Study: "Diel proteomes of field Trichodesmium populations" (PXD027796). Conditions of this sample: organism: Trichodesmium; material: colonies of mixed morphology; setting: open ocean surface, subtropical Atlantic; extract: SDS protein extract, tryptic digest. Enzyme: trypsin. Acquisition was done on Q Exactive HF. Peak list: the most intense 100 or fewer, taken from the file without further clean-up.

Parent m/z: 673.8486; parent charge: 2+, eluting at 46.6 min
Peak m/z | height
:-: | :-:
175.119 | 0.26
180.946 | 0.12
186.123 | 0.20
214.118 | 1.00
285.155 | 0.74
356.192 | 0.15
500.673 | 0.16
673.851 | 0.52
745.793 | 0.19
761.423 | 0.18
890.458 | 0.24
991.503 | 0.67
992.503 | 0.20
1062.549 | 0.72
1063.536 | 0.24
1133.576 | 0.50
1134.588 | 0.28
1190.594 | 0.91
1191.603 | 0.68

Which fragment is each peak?
175.119 y1 | 890.458 y7 | 991.503 y8 | 1062.549 y9 | 1133.576 y10 | 1190.594 y11 | 214.118 b2 | 285.155 b3 | 356.192 b4 | 186.123 a2 | 673.851 p(2+) | 992.503 y8 iso1 | 1134.588 y10 iso1 | 1191.603 y11 iso1

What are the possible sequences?
[Carbamidomethyl]-VGAATETELKDR 0.90

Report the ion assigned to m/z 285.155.
m/z 285.155: b3, the first 3 residues (VGA), charge 1+.